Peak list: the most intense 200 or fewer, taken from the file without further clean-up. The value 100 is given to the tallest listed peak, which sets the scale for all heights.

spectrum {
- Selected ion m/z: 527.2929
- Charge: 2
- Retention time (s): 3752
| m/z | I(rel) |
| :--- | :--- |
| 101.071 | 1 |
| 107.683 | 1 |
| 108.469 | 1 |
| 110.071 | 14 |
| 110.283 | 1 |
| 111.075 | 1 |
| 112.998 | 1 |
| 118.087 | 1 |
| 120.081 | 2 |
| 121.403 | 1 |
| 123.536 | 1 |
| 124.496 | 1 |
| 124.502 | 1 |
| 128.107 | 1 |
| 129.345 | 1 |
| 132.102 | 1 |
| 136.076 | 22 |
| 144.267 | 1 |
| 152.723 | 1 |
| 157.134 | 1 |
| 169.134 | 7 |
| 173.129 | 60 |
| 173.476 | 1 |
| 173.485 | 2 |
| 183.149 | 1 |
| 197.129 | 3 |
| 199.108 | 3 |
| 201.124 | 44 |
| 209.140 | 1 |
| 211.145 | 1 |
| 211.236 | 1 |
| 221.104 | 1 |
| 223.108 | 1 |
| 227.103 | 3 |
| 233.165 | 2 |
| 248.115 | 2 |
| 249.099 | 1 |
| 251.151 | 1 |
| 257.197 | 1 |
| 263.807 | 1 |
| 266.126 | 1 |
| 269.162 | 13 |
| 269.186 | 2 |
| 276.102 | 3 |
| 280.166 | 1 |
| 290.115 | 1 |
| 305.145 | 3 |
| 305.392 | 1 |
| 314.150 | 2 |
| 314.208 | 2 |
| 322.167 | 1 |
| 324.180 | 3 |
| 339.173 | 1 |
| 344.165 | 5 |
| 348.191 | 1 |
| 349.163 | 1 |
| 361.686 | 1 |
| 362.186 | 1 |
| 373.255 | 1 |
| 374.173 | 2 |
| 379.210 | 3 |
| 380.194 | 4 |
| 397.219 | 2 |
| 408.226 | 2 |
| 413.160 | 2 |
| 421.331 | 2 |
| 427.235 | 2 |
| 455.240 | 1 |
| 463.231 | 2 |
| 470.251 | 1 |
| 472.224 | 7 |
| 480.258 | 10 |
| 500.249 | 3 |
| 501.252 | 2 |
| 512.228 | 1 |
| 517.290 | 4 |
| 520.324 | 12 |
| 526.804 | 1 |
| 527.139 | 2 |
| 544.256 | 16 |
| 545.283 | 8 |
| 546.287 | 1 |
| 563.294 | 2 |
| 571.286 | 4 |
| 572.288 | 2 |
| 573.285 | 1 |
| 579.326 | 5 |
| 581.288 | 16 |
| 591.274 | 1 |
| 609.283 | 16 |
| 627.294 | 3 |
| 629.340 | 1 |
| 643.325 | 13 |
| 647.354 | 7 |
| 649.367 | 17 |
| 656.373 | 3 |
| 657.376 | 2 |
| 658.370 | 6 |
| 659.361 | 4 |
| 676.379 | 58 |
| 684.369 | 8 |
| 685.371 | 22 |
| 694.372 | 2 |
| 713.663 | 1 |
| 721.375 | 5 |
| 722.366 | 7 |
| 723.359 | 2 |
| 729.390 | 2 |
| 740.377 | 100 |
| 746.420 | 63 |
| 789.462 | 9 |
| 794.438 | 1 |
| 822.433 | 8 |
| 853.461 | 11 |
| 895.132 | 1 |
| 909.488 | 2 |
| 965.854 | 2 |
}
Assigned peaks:
740.377,y6
173.129,a2
676.379,y6-CH4SO
201.124,b2
544.256,y4
609.283,PVM[Oxidation]QH internal
110.071,imm(H)
269.162,y2
643.325,y5
853.461,y7
480.258,y4-CH4SO
789.462,y7-CH4SO
472.224,PVM[Oxidation]Q internal
169.134,PV-CO internal
344.165,PVM[Oxidation] internal
579.326,y5-CH4SO
380.194,y3-NH3
197.129,PV internal
276.102,M[Oxidation]Q internal
379.210,y3-H2O
397.219,y3
413.160,M[Oxidation]QH internal
427.235,y7(2+)
314.208,b3
266.126,QH internal
512.228,VM[Oxidation]QH internal
211.145,LP internal
322.167,y5(2+)
132.102,y1
251.151,y2-H2O
183.149,LP-CO internal
111.075,imm(H) M+1
101.071,imm(Q)
Peptide: SLLPVM[Oxidation]QHL
Certainty: 0.99
Elemental formula: C47H80N12O13S
Calculated mass: 1052.5689 Da
Error: +2.3 ppm
From protein: G2/mitotic-specific cyclin-B1 (CCNB1, P14635)
Protein's organism: Homo sapiens
Neutral mass: 1052.571 Da
Probable co-eluting peptide: GSYPEFVRV [z=2] - y1 118.087, y3 373.255, y4 520.324, y5 649.367, y6 746.420, y7 909.488

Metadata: Sample origin: Homo sapiens. Recorded for this sample: run type: fraction series; strain: SK-N-MC expressing HLA-A*02:01; material: cells; health: Ewing sarcoma; treatment: untreated; extract: HLA class I peptides (bb7.2 immunoprecipitation); fraction: 1. Peptides analyzed as is, no protease digest. Note that the instrument was Orbitrap Fusion.